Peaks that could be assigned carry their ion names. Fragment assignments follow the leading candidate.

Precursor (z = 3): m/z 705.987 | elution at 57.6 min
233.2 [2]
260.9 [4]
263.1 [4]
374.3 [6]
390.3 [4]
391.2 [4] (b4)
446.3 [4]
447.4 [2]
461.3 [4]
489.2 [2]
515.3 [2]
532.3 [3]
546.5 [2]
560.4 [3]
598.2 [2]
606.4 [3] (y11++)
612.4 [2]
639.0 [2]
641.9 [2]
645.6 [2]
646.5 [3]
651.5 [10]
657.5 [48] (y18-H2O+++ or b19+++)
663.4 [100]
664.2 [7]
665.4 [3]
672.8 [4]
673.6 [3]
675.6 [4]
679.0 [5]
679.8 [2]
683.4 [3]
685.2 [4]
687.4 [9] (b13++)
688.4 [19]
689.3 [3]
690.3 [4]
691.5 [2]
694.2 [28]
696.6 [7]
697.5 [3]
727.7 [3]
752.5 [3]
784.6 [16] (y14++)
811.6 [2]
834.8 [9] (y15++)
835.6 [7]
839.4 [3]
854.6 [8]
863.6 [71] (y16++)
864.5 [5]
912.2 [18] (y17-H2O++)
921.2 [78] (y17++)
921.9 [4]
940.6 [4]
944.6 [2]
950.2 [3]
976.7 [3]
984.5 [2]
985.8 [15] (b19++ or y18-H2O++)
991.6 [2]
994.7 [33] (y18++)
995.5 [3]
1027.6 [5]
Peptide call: GAFDGTNELYTGM[+15.9949]IGMHGTK (0.60); or GAFDGTNELYTGMIGM[+15.9949]HGTK (0.30)
From protein: Acetolactate synthase (SAMN02745229_00035, A0A1M5PNS0)
Residues: 240-259
Taxon: Butyrivibrio fibrisolvens
Observed mass: 2114.939 Da

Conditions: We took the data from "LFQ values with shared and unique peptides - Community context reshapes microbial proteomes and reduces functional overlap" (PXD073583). Sample conditions: medium: YCFA medium. The proteins were cleaved with trypsin. Ions fragmented via CID. Fragment tolerance: 0.5 m/z.